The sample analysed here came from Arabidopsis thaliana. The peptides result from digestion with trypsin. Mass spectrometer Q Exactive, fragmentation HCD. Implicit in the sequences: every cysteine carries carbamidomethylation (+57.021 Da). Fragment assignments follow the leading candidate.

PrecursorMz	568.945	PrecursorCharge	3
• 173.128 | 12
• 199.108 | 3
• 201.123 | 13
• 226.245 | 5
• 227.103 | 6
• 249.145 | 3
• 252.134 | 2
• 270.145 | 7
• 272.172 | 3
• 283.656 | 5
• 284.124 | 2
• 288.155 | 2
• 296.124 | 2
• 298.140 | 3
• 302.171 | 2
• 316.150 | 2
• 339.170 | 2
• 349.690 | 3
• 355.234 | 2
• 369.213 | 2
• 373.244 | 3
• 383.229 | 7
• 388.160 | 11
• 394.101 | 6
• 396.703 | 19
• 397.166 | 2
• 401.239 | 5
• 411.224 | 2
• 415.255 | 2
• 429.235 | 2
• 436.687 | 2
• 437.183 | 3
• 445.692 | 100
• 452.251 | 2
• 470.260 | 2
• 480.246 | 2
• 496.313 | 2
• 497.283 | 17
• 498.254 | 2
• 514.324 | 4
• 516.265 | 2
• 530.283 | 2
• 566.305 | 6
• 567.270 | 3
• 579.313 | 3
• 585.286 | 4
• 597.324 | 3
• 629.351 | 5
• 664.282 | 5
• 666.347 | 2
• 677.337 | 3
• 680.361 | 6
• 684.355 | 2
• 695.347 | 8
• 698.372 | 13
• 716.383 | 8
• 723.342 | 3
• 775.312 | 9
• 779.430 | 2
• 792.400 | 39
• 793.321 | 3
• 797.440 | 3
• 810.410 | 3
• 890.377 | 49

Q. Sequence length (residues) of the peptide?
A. Length: 15 residues.

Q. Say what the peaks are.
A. y2 +RP (272.172); y4 +PQ (497.283); y4^2 (249.145); y5 +S(ph) (664.282); y6 +E (793.321); y6^2 (397.166); y7 +P (890.377); y7^2 (445.692); b2 +VT (201.123); b3 +S (288.155); b4 +I (401.239); b5 +I (514.324); b6 +D (629.351); b7 +S (716.383); y5-98 (566.305); y5-98^2 (283.656); y6-98 (695.347); y6-18 (775.312); y6-18^2 (388.160); y7-98 (792.400); y7-98^2 (396.703); y7-18^2 (436.687); y7-17^2 (437.183); b3-18 (270.145); b4-18 (383.229); b5-18 (496.313); b7-18 (698.372); b8-18 (797.440); a2 (173.128); a4 (373.244); int. PE-28 (199.108); int. PE (227.103); int. IDS-18 (298.140); int. TSI (302.171); int. IDS (316.150); int. PES(ph) (394.101); int. TSII (415.255); int. SIID (429.235)

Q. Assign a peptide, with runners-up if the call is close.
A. VTSIIDSVPES(ph)PQRP
Est. probability: 0.99

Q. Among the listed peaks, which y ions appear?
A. y2, y4, y5, y6 and y7.